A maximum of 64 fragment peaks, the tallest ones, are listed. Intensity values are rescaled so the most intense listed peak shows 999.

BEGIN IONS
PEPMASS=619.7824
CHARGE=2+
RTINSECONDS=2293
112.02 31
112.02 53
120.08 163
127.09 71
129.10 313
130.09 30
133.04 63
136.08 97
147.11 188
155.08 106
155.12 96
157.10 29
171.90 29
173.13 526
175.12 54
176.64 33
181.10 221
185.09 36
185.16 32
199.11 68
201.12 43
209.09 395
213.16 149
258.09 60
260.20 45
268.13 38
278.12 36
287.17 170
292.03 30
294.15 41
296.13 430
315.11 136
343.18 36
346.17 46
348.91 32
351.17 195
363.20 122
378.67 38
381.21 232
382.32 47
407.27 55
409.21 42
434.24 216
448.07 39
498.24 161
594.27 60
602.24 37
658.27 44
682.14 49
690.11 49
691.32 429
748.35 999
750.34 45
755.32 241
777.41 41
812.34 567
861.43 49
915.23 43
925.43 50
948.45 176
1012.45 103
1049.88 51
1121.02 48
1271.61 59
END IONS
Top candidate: EPSLGPC[+57.0215]FGM[+15.9949]K
Reliability: almost certain
Mods: carbamidomethylation on C7 and oxidation on M10 | Formula: C53H83N13O17S2 | Monoisotopic mass: 1237.5471 Da | Mass error: +2.5 ppm | Share of listed intensity explained: 63% | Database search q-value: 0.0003
Peak identities: y1 at 147.11, y2 at 294.15, y3 at 351.17, y4 at 498.24, y5 at 658.27, y6 at 755.32, y7 at 812.34, y8 at 925.43, y9 at 1012.45, y1-H2O at 129.10, y1-NH3 at 130.09, y3-CH4SO at 287.17, y4-CH4SO at 434.24, y5-CH4SO at 594.27, y6-CH4SO at 691.32, y7-CH4SO at 748.35, y8-CH4SO at 861.43, b2-H2O at 209.09, b3-H2O at 296.13, b4-H2O at 409.21, a2 at 199.11, internal GPC[+57.0215] at 315.11, immonium F at 120.08, immonium C(cam) at 133.04

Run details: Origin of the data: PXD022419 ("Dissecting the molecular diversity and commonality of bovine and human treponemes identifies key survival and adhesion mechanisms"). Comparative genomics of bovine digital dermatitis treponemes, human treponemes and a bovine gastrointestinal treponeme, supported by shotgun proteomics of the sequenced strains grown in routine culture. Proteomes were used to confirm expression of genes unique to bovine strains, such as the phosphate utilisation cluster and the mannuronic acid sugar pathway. Conditions of this sample: organism: Treponema pedis; material: cell pellet. The peptides result from digestion with trypsin. Note that the instrument was Q Exactive.